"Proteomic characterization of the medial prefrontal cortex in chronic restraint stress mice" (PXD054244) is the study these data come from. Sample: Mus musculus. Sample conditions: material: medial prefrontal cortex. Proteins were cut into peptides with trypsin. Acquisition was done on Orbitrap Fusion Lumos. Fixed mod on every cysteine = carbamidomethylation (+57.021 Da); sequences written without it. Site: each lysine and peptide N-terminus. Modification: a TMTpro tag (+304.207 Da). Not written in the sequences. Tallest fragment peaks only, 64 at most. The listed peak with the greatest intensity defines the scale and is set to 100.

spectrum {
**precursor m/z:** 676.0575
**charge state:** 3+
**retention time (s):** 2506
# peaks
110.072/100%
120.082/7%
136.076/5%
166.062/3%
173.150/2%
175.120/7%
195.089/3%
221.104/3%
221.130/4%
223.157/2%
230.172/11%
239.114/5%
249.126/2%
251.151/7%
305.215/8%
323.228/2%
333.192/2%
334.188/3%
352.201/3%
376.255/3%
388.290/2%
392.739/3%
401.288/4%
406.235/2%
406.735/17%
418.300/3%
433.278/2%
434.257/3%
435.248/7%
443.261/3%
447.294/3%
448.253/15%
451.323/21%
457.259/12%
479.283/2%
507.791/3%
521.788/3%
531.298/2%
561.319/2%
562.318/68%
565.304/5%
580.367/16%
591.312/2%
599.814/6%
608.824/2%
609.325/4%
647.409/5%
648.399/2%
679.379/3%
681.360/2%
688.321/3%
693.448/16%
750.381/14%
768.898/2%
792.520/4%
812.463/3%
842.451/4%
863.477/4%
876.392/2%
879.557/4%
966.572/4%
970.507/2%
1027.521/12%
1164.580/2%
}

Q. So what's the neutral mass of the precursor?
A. Result 2025.151 Da; calc: (m/z − 1.00728) × 3.

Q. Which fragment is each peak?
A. 451.323 is y1; 580.367 is y2; 693.448 is y3; 792.520 is y4; 879.557 is y5; 376.255 is b1; 447.294 is b2; 562.318 is b3; 812.463 is b5; 406.735 is b5(2+); 457.259 is b6(2+); 448.253 is b6-18(2+); 521.788 is b7-18(2+); 565.304 is b8-18(2+); 608.824 is b9-18(2+); 221.104 is int HT-18; 221.130 is int TF-28; 223.157 is int IH-28; 239.114 is int HT; 249.126 is int TF; 251.151 is int IH; 334.188 is int IHT-18; 352.201 is int IHT; 110.072 is Imm-H; 120.082 is Imm-F; 305.215 is whole tag

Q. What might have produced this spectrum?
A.
- AADIHTFSSVLEK, probability 99%
Probable co-eluting peptide: ICGDIHGQYYDLLR (3+, m/z 676.35): 175.120 is y1; 401.288 is y3; 679.379 is y5; 750.381 is b4; 842.451 is y6; 970.507 is y7; 1027.521 is y8; 1164.580 is y9